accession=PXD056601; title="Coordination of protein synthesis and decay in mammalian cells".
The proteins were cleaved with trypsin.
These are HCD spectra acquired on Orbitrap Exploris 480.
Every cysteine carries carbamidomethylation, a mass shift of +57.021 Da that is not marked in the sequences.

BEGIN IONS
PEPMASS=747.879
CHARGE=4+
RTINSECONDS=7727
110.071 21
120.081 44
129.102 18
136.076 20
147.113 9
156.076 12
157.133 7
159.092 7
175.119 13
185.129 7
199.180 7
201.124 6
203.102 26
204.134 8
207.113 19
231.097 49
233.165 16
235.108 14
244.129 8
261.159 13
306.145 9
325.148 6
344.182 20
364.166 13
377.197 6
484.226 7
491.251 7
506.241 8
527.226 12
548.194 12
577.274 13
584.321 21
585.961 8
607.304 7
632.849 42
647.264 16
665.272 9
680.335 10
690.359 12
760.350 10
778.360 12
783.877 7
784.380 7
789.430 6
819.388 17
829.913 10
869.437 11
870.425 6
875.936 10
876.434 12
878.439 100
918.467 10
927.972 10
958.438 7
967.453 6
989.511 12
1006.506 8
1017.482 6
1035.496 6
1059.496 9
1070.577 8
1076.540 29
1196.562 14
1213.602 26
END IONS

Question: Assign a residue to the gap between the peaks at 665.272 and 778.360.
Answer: The spacing of 113.088 matches leucine or isoleucine (L/I), whose residue mass is 113.084.

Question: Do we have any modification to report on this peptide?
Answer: The answer is no.

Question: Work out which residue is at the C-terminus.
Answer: Arginine, i.e. R.

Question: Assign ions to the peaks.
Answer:
m/z 175.119: y1
m/z 377.197: y3
m/z 506.241: y4
m/z 577.274: y5
m/z 690.359: y6
m/z 789.430: y7
m/z 918.467: y8
m/z 989.511: y9
m/z 1076.540: y10
m/z 1213.602: y11
m/z 607.304: y11++
m/z 829.913: y16++
m/z 878.439: y17++
m/z 585.961: y17+++
m/z 927.972: y18++
m/z 665.272: b6
m/z 778.360: b7
m/z 1035.496: b10
m/z 1196.562: y11-NH3
m/z 869.437: y17-H2O++
m/z 548.194: b5-H2O
m/z 647.264: b6-H2O
m/z 760.350: b7-H2O
m/z 1017.482: b10-H2O
m/z 157.133: internal LA-CO
m/z 185.129: internal LA
m/z 201.124: internal LS
m/z 207.113: internal SF-CO
m/z 235.108: internal SF
m/z 244.129: internal SGV
m/z 110.071: immonium H
m/z 120.081: immonium F

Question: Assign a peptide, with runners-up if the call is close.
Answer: ESSFDVILSGVVPGSTSLHSAEVLAEMAR
Confidence: firm, 99%
Lower-ranked matches: none found
Likely also present: TELFIAAEGIHTGQFVYCGK [z=3] - y1 147.113, y2 204.134, b2 231.097, b3 344.182, y3 364.166, b4 491.251, y4 527.226, y9 1059.496